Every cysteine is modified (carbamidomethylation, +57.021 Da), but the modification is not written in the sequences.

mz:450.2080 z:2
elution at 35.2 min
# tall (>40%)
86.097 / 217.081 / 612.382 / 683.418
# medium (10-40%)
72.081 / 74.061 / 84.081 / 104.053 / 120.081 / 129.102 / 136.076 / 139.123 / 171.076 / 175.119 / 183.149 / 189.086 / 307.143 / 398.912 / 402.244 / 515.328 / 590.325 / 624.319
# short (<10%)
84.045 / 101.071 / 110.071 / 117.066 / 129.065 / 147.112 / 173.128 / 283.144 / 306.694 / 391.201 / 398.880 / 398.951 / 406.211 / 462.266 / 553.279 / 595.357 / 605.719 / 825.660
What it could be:
1) SGMAFVCK [very high]
Modifications: only the fixed ones; Chemical formula: C38H62N10O11S2; Theoretical neutral mass: 898.4041 Da; Error: -2.9 ppm; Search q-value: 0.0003; Precursor neutral mass: 898.401 Da; Order not shown by the fragments: S1-M3
Annotated peaks:
  147.11 y1
  307.14 y2
  406.21 y3
  553.28 y4
  624.32 y5
  129.10 y1-H2O
  117.07 a2
  72.08 imm. V
  84.08 imm. K-NH3
  104.05 imm. M
  120.08 imm. F
Probable co-eluting peptide: TDAPINLR (2+), giving y1 175.12, b2 217.08, y3 402.24, y4 515.33, y5 612.38, y6 683.42

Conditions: organism=Schistosoma mansoni. The sample: material: esophageal fragment of adult worm; time: adult, 45 days after mouse infection. Digestion protease: trypsin. Instrument used: Q Exactive HF.